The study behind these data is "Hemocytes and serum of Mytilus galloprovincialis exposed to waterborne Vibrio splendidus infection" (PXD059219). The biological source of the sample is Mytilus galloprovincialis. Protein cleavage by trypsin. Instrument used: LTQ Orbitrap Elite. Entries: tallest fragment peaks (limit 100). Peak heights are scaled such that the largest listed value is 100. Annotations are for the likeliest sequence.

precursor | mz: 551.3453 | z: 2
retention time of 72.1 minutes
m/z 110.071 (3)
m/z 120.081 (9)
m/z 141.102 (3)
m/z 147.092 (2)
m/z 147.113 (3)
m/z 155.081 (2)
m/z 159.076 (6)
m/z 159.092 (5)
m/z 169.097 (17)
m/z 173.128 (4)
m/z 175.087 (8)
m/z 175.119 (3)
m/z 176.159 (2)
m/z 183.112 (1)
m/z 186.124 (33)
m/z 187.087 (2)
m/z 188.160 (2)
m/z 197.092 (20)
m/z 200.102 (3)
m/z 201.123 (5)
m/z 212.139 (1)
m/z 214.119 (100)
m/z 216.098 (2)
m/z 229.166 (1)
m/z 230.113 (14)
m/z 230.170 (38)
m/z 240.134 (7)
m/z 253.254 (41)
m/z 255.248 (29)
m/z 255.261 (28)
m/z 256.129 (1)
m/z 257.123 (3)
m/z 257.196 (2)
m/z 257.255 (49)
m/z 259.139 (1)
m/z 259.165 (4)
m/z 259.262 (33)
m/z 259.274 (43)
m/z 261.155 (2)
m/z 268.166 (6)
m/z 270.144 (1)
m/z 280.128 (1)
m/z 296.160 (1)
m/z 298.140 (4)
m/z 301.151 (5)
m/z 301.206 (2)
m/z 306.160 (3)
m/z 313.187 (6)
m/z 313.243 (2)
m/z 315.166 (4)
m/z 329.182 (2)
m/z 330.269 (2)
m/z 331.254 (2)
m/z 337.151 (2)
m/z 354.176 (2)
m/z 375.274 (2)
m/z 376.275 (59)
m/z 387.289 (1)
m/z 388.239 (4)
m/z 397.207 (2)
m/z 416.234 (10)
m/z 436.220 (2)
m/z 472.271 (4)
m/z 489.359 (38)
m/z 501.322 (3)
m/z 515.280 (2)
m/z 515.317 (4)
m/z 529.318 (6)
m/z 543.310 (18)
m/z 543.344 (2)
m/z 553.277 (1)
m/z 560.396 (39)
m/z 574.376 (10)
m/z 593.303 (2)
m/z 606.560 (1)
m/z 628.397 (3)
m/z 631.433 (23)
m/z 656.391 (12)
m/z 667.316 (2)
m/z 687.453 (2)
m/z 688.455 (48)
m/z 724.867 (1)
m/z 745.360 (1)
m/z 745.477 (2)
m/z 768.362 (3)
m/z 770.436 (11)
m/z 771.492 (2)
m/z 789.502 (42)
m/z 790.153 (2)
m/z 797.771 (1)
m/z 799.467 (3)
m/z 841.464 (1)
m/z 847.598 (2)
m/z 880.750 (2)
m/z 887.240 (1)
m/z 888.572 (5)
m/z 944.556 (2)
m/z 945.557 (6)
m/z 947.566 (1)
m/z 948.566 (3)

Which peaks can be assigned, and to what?
m/z 376.28: y1+ +K[TMT6plex]
m/z 489.36: y2+ +L
m/z 560.40: y3+ +A
m/z 631.43: y4+ +A
m/z 688.46: y5+ +G
m/z 789.50: y6+ +T
m/z 888.57: y7+ +V
m/z 214.12: b2+ +VN
m/z 313.19: b3+ +V
m/z 771.49: y6-H2O+
m/z 197.09: b2-NH3+
m/z 296.16: b3-NH3+
m/z 397.21: b4-NH3+
m/z 186.12: a2+
m/z 159.08: internal TG
m/z 173.13: internal VT-CO
m/z 183.11: internal VT-H2O
m/z 200.10: internal GAA
m/z 201.12: internal VT
m/z 230.11: internal TGA
m/z 301.15: internal TGAA
m/z 315.17: internal NVT
m/z 329.18: internal VTGA
m/z 230.17: whole tag

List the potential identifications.
VNVTGAALK[TMT6plex]
ID confidence: 0.99

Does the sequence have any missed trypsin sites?
No missed sites.

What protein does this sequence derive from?
Fascin (MGAL_10B027908, A0A8B6FU64), residues 36 to 44; number of other genes with the same peptide: 1.

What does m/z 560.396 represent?
You are looking at y3+ at m/z 560.396, which corresponds to the last 3 residues (ALK), charge 1+.